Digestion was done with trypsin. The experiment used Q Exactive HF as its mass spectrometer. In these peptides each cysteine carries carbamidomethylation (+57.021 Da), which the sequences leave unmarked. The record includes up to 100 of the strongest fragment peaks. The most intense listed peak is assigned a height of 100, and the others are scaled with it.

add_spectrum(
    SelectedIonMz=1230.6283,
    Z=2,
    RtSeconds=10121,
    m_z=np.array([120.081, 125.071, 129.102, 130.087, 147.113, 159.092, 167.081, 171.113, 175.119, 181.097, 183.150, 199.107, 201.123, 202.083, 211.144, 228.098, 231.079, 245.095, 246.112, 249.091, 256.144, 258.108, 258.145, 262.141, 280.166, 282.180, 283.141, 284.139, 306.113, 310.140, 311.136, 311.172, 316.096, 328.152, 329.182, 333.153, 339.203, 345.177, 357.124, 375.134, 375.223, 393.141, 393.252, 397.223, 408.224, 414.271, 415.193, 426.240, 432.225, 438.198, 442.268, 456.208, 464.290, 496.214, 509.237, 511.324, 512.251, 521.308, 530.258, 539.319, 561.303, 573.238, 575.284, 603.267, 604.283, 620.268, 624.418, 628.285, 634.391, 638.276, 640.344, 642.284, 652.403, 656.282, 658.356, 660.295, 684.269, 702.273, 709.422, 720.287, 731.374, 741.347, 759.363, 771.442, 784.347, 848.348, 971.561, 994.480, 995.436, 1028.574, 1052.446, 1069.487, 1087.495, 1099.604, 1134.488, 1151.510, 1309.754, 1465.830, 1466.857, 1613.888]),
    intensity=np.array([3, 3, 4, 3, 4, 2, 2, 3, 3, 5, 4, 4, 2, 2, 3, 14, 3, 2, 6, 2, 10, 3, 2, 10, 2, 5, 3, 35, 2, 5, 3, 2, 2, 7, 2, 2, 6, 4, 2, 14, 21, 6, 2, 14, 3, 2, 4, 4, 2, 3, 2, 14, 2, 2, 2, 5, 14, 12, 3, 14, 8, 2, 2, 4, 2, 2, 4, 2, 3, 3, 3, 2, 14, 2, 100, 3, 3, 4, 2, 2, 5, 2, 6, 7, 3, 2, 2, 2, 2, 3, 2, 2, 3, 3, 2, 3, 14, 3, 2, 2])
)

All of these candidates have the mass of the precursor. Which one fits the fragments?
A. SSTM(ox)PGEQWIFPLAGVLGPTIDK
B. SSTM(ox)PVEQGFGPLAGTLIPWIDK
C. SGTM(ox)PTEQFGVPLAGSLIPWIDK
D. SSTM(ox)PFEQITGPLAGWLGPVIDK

C = SGTM(ox)PTEQFGVPLAGSLIPWIDK.

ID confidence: 0.99
Annotated peaks: {"120.08": "imm(F)", "129.10": "y1-H2O", "130.09": "y1-NH3", "147.11": "y1", "159.09": "imm(W)", "171.11": "int. PT-CO", "181.10": "int. PT-H2O", "183.15": "int. PL-CO", "199.11": "int. PT", "201.12": "int. SL", "211.14": "int. PL", "228.10": "b3-H2O", "231.08": "int. TM(ox)-H2O", "245.10": "int. M(ox)P", "246.11": "b3", "249.09": "int. TM(ox)", "256.14": "int. PW-CO", "258.11": "int. EQ", "258.15": "int. GSL", "262.14": "y2", "282.18": "int. PLA", "284.14": "int. PW", "306.11": "int. GTM(ox)", "310.14": "int. PTE-H2O", "328.15": "int. PTE", "329.18": "int. LAGS", "333.15": "int. QFG", "339.20": "int. PLAG", "375.13": "b4-H2O", "375.22": "y3", "393.14": "b4", "397.22": "int. IPW", "432.23": "int. QFGV", "456.21": "int. PTEQ", "512.25": "int. PWID", "539.32": "int. PLAGSL", "561.30": "y4", "573.24": "b6-H2O", "640.34": "y5-H2O", "658.36": "y5", "660.30": "int. PTEQFG", "702.27": "b7-H2O", "720.29": "b7", "771.44": "y6", "784.35": "b8-CH4SO", "848.35": "b8", "971.56": "y8", "1028.57": "y9", "1052.45": "b10", "1099.60": "y10", "1134.49": "b11-NH3", "1151.51": "b11", "1309.75": "y12", "1465.83": "y14"}